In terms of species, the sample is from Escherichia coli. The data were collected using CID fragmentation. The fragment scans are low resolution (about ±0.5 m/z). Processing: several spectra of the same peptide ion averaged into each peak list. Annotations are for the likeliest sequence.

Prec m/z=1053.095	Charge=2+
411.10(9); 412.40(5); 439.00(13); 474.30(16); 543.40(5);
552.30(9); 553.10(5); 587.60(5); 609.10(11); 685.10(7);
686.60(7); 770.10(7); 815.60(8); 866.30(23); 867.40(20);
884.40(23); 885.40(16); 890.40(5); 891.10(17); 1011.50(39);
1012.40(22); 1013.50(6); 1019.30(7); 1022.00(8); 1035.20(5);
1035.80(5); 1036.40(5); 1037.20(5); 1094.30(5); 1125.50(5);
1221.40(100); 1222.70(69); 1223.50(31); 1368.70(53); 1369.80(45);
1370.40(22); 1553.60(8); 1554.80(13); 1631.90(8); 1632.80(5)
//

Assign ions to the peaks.
411.10 [a4]; 439.00 [b4]; 474.30 [y4]; 552.30 [b5]; 609.10 [b6]; 685.10 [y12(2+)]; 815.60 [y7]; 866.30 [b8-H2O]; 884.40 [b8]; 885.40 [b8 M+1]; 890.40 [y16(2+)]; 1011.50 [y9]; 1012.40 [y9 M+1]; 1221.40 [y11]; 1368.70 [y12]; 1369.80 [y12 M+1]; 1631.90 [b15]; 1632.80 [b15 M+1]

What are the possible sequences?
#1 Q(pyro)VDILGKFPLPVEVIPMAR	99%

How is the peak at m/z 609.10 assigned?
The peak at m/z 609.10 comes from b6, that is, the first 6 residues (QVDILG), charge 1+.

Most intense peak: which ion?
The ion observed at m/z 1221.40 is y11. It represents the last 11 residues (PLPVEVIPMAR), charge 1+.

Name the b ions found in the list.
b4, b5, b6, b8 and b15.